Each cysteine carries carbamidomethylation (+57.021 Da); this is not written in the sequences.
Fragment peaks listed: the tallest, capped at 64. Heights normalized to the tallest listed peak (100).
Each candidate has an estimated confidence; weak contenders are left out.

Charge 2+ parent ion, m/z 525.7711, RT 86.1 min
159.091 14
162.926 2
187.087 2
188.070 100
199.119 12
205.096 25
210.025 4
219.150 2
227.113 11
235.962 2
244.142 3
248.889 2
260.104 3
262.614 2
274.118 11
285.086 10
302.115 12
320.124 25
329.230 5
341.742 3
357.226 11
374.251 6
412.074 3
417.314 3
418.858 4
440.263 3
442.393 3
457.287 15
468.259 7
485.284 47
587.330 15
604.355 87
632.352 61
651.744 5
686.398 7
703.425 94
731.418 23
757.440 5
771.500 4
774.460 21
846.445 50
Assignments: 159.091 is imm(W) | 187.087 is y1-18 | 205.096 is y1 | 227.113 is b2-17 | 244.142 is b2 | 302.115 is y2-18 | 320.124 is y2 | 329.230 is a3 | 357.226 is b3 | 457.287 is a4 | 468.259 is b4-17 | 485.284 is b4 | 604.355 is a5 | 632.352 is b5 | 703.425 is a6 | 731.418 is b6 | 846.445 is b7
ID: RSIQFVDW (prob. 50%); or RSLQFVDW (prob. 50%)
Mass alone cannot separate the I and L versions.

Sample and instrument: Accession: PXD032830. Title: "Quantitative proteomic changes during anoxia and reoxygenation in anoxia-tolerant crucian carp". Sample details: organism: Carassius carassius. Proteins were subjected to digestion with trypsin. Instrument = Q Exactive.